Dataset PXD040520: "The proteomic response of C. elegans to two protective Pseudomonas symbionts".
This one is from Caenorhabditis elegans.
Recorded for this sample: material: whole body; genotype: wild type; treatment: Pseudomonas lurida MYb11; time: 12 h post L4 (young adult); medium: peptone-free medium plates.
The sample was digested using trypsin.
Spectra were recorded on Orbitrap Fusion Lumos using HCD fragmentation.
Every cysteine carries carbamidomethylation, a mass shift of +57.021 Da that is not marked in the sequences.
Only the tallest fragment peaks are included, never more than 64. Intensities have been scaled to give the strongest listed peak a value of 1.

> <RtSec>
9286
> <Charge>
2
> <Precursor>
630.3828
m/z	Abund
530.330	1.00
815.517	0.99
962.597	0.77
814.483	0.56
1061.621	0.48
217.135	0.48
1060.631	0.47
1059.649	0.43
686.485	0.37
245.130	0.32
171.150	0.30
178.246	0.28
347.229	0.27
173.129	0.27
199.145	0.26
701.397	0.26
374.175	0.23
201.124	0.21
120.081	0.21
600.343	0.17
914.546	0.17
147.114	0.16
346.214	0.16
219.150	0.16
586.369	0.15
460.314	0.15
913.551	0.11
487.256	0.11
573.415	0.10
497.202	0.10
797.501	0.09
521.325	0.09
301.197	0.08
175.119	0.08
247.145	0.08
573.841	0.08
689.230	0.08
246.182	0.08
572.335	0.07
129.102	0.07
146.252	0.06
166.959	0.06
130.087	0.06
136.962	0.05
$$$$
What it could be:
* LSPFELLITVK - confident, 99%
Modified residues: none
Monoisotopic mass: 1258.7537 Da
Matched intensity: 62%
Backbone bonds with an ion: 9 of 10
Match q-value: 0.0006
Order taken from the database: none
Assignments:
mz,ion
147.114,y1 +K
246.182,y2 +V
347.229,y3 +T
460.314,y4 +I
686.485,y6 +LL
815.517,y7 +E
962.597,y8 +F
1059.649,y9 +P
530.330,y9^2+
573.841,y10^2+ +S
201.124,b2 +LS
913.551,b8
129.102,y1-H2O
130.087,y1-NH3
521.325,y9-H2O^2+
173.129,a2
217.135,PF-CO internal
245.130,PF internal
374.175,PFE internal
487.256,PFEL internal
600.343,PFELL internal
120.081,imm. F
Probable co-eluting peptide: VVFVLDLLNAR/2 at m/z 629.88, with y1 175.119, b2 199.145, b3 346.214, y5 586.369, y6 701.397, y7 814.483